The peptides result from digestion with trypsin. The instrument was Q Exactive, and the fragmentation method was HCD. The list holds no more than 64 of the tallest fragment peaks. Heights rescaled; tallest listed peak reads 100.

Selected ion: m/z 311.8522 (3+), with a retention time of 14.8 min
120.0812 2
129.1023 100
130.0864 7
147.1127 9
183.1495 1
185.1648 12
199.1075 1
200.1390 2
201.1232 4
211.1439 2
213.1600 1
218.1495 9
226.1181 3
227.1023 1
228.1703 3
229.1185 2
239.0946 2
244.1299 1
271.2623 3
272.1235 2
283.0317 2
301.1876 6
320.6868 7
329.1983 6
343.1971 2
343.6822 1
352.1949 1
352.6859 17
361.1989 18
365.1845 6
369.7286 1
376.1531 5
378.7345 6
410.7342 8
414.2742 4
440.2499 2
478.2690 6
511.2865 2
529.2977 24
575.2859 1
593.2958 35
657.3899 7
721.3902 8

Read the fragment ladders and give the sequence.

From precursor m/z 311.8522 and charge 3+, the neutral mass comes to 932.535 Da.

y ladder from the C-terminus, baseline water + proton = 19.018:
y1 147.1127: +128.0949 = K
y2 218.1495: +71.0368 = A
y3 365.1845: +147.0350 = M(+15.99)
y4 478.2690: +113.0845 = L/I
y5 593.2958: +115.0268 = D
y6 721.3902: +128.0944 = K
From the last y ion up to MH+: 212.15 = possibly L/I + V

Together the steps give <gap 212.15>KDLM(+15.99)AK, with each open stretch written as its mass. I and L are not distinguished.

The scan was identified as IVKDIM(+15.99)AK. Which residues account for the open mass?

IV weighs 212.152, for the gap of 212.15.
Total: 932.536 Da calculated, 932.535 Da from the precursor.

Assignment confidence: almost certain, 98%
Marked peaks: y1-H2O 129.1023, y1-NH3 130.0864, y1 147.1127, a2 185.1648, y2-H2O 200.1390, y2-NH3 201.1232, b2 213.1600, y2 218.1495, int(VK) 228.1703, int(DI) 229.1185, int(KD) 244.1299, y3-CH4SO 301.1876, y6-CH4SO^2+ 329.1983, int(VKD) 343.1971, y6-H2O^2+ 352.1949, y6-NH3^2+ 352.6859, y6^2+ 361.1989, y3 365.1845, int(DIM(+15.99)) 376.1531, y7-CH4SO^2+ 378.7345, y7^2+ 410.7342, y4-CH4SO 414.2742, y4 478.2690, y5-CH4SO 529.2977, y5-H2O 575.2859, y5 593.2958, y6-CH4SO 657.3899, y6 721.3902